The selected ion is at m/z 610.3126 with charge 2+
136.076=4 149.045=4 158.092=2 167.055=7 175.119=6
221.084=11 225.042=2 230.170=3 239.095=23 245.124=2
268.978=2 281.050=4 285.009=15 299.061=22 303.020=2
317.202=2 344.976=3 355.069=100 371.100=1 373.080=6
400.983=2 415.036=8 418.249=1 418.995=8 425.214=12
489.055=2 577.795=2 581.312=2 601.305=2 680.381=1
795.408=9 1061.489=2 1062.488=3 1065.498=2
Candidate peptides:
1. [TMT6plex]-STYVDYSR - almost certain, 99%
Modified residues: a TMT 6/10/11-plex tag on the N-terminus
Formula: C51[13C]4H83N12[15N]O18
Calculated monoisotopic mass: 1218.6084 Da
Bond coverage: 6 of 7
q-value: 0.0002
Order not shown by the fragments: Y6-S7
Interpreted peaks:
m/z 175.119: y1
m/z 425.214: y3
m/z 317.202: b1
m/z 418.249: b2
m/z 581.312: b3
m/z 680.381: b4
m/z 795.408: b5
m/z 158.092: y1-17
m/z 245.124: y2-17
m/z 601.305: p-18^2+
m/z 136.076: immonium Y
m/z 230.170: whole tag

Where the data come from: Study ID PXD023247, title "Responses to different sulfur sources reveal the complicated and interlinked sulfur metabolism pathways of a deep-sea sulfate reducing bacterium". Species of origin: Oceanidesulfovibrio marinus. Recorded for this sample: run type: fraction series; strain: CS1; material: cells. The proteins had been digested by trypsin. Data were collected with HCD fragmentation on Q Exactive Plus.